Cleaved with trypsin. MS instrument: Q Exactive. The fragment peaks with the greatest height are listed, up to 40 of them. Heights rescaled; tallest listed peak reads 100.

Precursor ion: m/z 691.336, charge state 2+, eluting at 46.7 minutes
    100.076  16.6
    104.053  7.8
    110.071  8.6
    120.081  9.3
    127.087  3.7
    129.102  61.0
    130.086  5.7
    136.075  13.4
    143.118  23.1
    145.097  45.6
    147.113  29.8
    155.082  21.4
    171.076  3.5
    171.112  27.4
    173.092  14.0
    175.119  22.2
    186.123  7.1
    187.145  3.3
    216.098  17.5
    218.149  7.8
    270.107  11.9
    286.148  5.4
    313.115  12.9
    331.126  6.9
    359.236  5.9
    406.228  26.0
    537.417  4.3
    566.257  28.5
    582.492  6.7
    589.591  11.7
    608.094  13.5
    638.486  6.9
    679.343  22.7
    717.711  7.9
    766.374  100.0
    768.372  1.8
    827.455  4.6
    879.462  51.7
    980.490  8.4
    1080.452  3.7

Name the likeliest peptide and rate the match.
ATDNTLSLC[+57.0215]STAK
Probability correct: 0.99

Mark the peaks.
mz,ion
129.102,y1-H2O+
130.086,y1-NH3+
145.097,a2+
147.113,y1+
155.082,b2-H2O+
173.092,b2+
216.098,int(NT)
218.149,y2+
270.107,b3-H2O+
313.115,int(TDN-H2O)
331.126,int(TDN)
406.228,y4+
566.257,y5+
679.343,y6+
766.374,y7+
879.462,y8+

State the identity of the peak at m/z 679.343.
Ion: y6+. m/z: 679.343. Corresponds to the last 6 residues (LCSTAK), charge 1+.

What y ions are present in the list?
y1, y2, y4, y5, y6, y7 and y8.

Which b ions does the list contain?
b2.

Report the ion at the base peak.
The signal at m/z 766.374 is annotated y7+: the last 7 residues (SLCSTAK), charge 1+.